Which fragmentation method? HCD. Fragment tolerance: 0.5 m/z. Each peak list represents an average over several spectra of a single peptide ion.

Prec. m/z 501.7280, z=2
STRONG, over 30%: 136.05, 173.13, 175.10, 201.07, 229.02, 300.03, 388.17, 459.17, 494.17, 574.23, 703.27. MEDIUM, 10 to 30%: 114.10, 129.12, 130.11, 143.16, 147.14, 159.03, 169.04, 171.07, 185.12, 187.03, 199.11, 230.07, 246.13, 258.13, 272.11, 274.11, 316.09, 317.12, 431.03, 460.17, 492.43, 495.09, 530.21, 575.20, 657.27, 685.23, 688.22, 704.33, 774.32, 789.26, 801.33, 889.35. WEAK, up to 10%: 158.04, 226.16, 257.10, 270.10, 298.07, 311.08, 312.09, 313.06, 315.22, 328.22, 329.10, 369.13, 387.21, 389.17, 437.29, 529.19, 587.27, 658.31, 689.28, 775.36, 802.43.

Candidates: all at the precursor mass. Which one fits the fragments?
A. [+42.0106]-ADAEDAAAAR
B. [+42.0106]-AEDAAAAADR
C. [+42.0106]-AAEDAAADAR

A, namely [+42.0106]-ADAEDAAAAR. Ion matches (b and y): 13 for A, 4 for B and 7 for C.

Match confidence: 99%
Fragment assignments: 175.10 = y1, 246.13 = y2, 317.12 = y3, 388.17 = y4, 459.17 = y5, 574.23 = y6, 703.27 = y7, 774.32 = y8, 889.35 = y9, 114.10 = b1, 229.02 = b2, 300.03 = b3, 158.04 = y1-NH3, 685.23 = y7-H2O, 201.07 = a2, 272.11 = a3, 389.17 = y4 isotope, 460.17 = y5 isotope, 575.20 = y6 isotope, 704.33 = y7 isotope, 775.36 = y8 isotope